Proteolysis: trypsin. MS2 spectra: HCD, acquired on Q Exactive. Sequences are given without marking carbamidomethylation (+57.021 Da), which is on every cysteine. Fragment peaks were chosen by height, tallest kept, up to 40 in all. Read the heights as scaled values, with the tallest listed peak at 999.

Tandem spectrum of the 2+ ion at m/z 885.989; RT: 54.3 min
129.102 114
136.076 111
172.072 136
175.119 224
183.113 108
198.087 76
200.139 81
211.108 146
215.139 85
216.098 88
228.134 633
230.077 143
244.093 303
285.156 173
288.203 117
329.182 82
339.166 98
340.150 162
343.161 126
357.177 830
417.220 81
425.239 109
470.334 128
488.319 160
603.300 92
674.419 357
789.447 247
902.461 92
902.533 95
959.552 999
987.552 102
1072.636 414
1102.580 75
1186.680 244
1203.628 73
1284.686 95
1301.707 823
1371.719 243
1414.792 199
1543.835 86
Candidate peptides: {"INELN[+0.9840]NIGLDSVSILR": "98%"}
Calculated mass: 1769.9523 Da; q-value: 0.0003; From protein: Methyl-accepting chemotaxis sensory transducer (Cthe_3156, A3DK72); Residues: 189-204; Measured neutral mass: 1769.963 Da
Identified fragments:
y1: 175.119
a2: 200.139
b2-NH3: 211.108
internal NE-CO: 216.098
b2: 228.134
internal N[+0.9840]N: 230.077
internal NE: 244.093
internal NIG: 285.156
y2: 288.203
a3: 329.182
b3-H2O: 339.166
b3-NH3: 340.150
internal LN[+0.9840]N: 343.161
b3: 357.177
y4: 488.319
y6: 674.419
y7: 789.447
y8: 902.533
y9: 959.552
y10: 1072.636
y11: 1186.680
y12-NH3: 1284.686
y12: 1301.707
y13: 1414.792
y14: 1543.835